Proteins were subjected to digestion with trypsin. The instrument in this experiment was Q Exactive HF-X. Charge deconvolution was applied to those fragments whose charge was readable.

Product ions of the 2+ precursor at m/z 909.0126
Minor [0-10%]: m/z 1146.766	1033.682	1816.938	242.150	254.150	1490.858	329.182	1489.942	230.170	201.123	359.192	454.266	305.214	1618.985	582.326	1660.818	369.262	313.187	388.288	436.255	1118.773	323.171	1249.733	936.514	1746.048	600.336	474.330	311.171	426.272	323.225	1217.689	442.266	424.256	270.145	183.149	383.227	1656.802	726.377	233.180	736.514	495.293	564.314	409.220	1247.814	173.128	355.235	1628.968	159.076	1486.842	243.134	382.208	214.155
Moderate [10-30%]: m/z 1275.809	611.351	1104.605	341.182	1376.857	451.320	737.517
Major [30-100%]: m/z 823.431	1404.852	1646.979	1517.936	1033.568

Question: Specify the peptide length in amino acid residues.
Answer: The peptide is 14 residues long.

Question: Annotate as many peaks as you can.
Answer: 451.32 (y1 +K[TMTpro]); 611.35 (y2 +C[Carbamidomethyl]); 726.38 (y3 +D); 823.43 (y4 +P); 936.51 (y5 +I); 1033.57 (y6 +P); 1104.61 (y7 +A); 1217.69 (y8 +I); 159.08 (b2 +AS); 359.19 (b4 +LS); 600.34 (b6 +IQ); 254.15 (b3-H2O); 341.18 (b4-H2O); 454.27 (b5-H2O); 582.33 (b6-H2O); 311.17 (int. SIQ-H2O); 313.19 (int. QIA); 329.18 (int. SIQ); 355.24 (int. IQI); 426.27 (int. IQIA); 442.27 (int. LSIQ); 305.21 (whole tag)

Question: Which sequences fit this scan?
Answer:
  ASLSIQIAPIPDC[Carbamidomethyl]K[TMTpro]: 99%

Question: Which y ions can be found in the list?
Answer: y1, y2, y3, y4, y5, y6, y7 and y8.

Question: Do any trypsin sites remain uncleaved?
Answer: No site was missed.